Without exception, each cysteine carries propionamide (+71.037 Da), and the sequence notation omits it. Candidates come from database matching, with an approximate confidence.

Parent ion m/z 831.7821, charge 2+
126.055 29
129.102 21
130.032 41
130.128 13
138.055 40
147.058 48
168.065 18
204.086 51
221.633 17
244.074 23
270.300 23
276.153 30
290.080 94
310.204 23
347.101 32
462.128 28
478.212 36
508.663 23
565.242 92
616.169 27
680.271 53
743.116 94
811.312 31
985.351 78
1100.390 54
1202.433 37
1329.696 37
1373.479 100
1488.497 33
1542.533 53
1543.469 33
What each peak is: 276.153 = y2 +EK | 478.212 = y4 +SD | 565.242 = y5 +S | 680.271 = y6 +D | 811.312 = y7 +M | 985.351 = y8 +C | 1100.390 = y9 +D | 1373.479 = y12 +GDT | 1488.497 = y13 +D | 290.080 = b2 +CD | 347.101 = b3 +G | 462.128 = b4 +D | 129.102 = y1-H2O | 147.058 = a1
First choice: CDGDTDCMDSSDEK 0.99
PTMs: only the fixed ones; Elemental formula: C60H95N17O32S3; Mass error: +0.3 ppm; Bonds covered: 11 of 13; Protein match: Prolow-density lipoprotein receptor-related protein 1 (LRP1, Q07954); Protein positions: 1082-1095; Observed mass: 1661.550 Da; Order not fixed by the main ion series: S11-D12, E13-K14

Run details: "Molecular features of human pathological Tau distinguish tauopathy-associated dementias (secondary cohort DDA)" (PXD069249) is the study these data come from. The analysed material came from Homo sapiens. Brain homogenised, sarkosyl-insoluble fraction isolated, FASP digestion with trypsin, C18 desalting; nanoLC (120 min gradient, C18) on Q Exactive, label-free DDA with HCD. Conditions of this sample: material: brain tissue, Brodmann area 39; extract: sarkosyl-insoluble fraction; clinical group: Pick's disease. Proteolysis was carried out with trypsin. The spectra come from Q Exactive HF, and fragmentation was by HCD.